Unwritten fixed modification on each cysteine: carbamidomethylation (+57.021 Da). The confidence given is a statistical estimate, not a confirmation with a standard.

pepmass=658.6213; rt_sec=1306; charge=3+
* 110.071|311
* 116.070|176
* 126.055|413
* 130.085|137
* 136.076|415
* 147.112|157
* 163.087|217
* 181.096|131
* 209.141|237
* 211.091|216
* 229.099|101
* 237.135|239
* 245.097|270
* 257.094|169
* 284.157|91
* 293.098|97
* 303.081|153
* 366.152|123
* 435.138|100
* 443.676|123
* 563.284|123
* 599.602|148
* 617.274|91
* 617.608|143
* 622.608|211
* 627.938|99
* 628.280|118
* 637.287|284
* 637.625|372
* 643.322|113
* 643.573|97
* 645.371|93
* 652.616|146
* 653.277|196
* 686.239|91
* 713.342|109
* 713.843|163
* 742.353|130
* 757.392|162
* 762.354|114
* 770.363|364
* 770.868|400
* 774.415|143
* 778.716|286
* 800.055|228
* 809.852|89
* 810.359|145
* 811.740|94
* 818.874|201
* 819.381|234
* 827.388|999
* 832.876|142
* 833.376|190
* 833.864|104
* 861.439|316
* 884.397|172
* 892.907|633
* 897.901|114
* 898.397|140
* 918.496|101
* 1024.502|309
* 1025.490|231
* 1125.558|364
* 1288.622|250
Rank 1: [+42.0106]-M[+15.9949]MNGGHYTYSENRVEK
How sure: 95%
Also possible: none in contention
PTMs: acetylation on the N-terminus and oxidation on M1; Error: +0.7 ppm; Intensity explained: 58%; Cleavages seen: 11 of 15; Taxon: Homo sapiens; Observed mass: 1972.842 Da; Order not shown by the fragments: N12-E15
Peaks accounted for:
ion	m/z
H immonium	110.071
y_1-NH3	130.085
Y immonium	136.076
y_1	147.112
b_2-CH4SO	257.094
a_2	293.098
b_2-H2O	303.081
int. NGGH	366.152
b_3	435.138
y_9++	563.284
prec-CH4SO+++	637.287
prec-CH4SO+++ isotope	637.625
y_5	645.371
prec-H2O+++	652.616
b_6	686.239
y_11++	713.342
y_11++ isotope	713.843
y_6-NH3	757.392
y_13++	770.363
y_13++ isotope	770.868
y_6	774.415
y_14-NH3++	818.874
y_14-NH3++ isotope	819.381
y_14++	827.388
y_7	861.439
y_15-NH3++	884.397
y_15++	892.907
y_8	1024.502
y_9	1125.558
y_10	1288.622

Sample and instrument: The sample under study is from Homo sapiens. The protein sample was treated with trypsin for digestion. Note that fragmentation was by HCD.